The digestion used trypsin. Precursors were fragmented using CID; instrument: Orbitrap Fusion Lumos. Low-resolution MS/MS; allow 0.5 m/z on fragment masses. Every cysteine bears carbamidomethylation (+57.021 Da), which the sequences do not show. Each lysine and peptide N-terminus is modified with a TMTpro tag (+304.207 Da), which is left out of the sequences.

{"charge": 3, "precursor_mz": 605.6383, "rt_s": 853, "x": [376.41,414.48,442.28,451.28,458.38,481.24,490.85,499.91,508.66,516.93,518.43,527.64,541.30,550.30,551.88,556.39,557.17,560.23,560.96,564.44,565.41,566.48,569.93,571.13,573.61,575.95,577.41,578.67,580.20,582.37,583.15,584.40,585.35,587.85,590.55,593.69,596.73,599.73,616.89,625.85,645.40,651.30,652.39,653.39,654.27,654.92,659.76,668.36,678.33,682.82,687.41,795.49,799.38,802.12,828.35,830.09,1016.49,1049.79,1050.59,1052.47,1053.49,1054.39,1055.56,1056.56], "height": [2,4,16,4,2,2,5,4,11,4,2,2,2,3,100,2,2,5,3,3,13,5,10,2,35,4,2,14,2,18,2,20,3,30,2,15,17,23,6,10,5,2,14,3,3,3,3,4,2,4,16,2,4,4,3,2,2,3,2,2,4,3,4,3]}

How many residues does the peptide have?
Number of residues: 11.

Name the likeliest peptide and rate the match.
HPECSTM(+15.99)SGGK, confident

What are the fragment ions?
442.28 b1; 508.66 b6^2+; 565.41 y3; 566.48 y3 iso1; 582.37 b7^2+; 599.73 parent-H2O^3+; 625.85 b8^2+; 652.39 y4; 653.39 y4 iso1; 668.36 b3; 682.82 b10^2+; 687.41 y10^2+; 799.38 y5; 828.35 b4; 1016.49 b6

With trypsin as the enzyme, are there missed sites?
None present.

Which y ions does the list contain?
y3, y4, y5 and y10.